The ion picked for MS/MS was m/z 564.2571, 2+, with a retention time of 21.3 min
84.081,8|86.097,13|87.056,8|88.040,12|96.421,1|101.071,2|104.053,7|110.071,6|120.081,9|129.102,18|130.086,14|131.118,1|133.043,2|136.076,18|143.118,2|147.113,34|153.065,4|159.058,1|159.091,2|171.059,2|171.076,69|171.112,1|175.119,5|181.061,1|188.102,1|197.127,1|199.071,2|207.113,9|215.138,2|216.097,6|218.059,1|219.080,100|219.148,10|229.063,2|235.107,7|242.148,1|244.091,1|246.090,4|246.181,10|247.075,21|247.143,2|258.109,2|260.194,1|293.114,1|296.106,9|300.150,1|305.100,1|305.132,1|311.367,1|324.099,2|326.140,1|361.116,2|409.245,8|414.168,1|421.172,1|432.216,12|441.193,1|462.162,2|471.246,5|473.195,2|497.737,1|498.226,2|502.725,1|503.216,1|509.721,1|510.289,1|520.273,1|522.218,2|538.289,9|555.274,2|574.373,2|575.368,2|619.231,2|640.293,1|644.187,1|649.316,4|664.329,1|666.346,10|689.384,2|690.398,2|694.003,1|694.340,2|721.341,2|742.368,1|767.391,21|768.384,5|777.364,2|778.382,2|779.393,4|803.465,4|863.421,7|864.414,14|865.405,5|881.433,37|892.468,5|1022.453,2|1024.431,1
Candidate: DMNTQEYVK, probability 99%
Modified residues: none | Mass error: +2.8 ppm | Bonds covered: 7 of 8 | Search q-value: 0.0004 | From protein: Maternal protein exuperantia (PSYICH_LOCUS9184, A0A9P0GGP8) | Residues: 95-103 | Species: Psylliodes chrysocephalus | Order not shown by the fragments: D1-M2
Peak annotations: {"y1": 147.113, "y2": 246.181, "y3": 409.245, "y4": 538.289, "y5": 666.346, "y6": 767.391, "y7": 881.433, "b2": 247.075, "b3": 361.116, "b4": 462.162, "y1-H2O": 129.102, "y1-NH3": 130.086, "y4-H2O": 520.273, "y5-NH3": 649.316, "y7-H2O": 863.421, "y7-NH3": 864.414, "y7-H2O++": 432.216, "y8-H2O++": 497.737, "y8-NH3++": 498.226, "b2-H2O": 229.063, "a1": 88.040, "a2": 219.080, "NT-CO internal": 188.102, "NT internal": 216.097, "MN internal": 246.090, "QE internal": 258.109, "EY internal": 293.114, "QEY internal": 421.172, "NTQE internal": 473.195, "TQEY internal": 522.218, "immonium K-NH3": 84.081, "immonium N": 87.056, "immonium Q": 101.071, "immonium M": 104.053, "immonium Y": 136.076}

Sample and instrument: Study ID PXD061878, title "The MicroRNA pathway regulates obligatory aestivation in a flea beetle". The sample is from Psylliodes chrysocephalus. Recorded for this sample: material: whole body, adult females (pool of 4). Peptides were produced with trypsin as the protease. Spectra from Q Exactive, fragmentation method HCD.